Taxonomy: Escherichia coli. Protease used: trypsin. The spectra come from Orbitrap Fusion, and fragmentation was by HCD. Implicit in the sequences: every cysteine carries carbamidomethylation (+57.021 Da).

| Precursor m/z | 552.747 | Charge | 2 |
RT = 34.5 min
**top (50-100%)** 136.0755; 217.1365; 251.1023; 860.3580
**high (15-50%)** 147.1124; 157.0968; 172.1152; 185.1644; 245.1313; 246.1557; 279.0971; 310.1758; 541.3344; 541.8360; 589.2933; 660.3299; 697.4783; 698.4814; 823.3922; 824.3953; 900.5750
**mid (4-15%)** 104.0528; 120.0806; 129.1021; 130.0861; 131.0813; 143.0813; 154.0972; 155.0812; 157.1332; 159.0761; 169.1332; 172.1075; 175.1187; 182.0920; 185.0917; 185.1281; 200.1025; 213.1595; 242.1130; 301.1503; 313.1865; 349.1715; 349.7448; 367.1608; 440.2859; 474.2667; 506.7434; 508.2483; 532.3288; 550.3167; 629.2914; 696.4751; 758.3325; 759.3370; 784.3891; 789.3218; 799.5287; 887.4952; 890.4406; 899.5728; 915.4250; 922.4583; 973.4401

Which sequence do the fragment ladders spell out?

The precursor appears at m/z 552.747 with charge 2+; its neutral mass is 1103.479 Da.

Reading from the C-terminal end, the y series starts at water plus a proton (19.018):
y1 147.1124: +128.0946 = K
y2 310.1758: +163.0634 = Y
y? 629.2914: +319.1156 = a gap of unknown composition
y? 789.3218: +160.0304 = C(+57.02)
y? 860.3580: +71.0362 = A
y? 973.4401: +113.0821 = L/I
MH+ - last y ion: 131.05 = M

That gives MLAC<gap 319.1156>YK; these steps do not settle the rest. Leu and Ile weigh the same, so both are written L.

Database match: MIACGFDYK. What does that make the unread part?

319.1156: GFD, 319.117 by calculation
The peptide's calculated mass is 1103.478 Da.

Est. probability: 0.99
Peak annotations:
- y1, 147.1124
- y2, 310.1758
- y5, 629.2914
- y6, 789.3218
- y7, 860.3580
- y8, 973.4401
- b2, 245.1313
- y1-18, 129.1021
- y1-17, 130.0861
- a2, 217.1365
- Imm-M, 104.0528
- Imm-F, 120.0806
- Imm-Y, 136.0755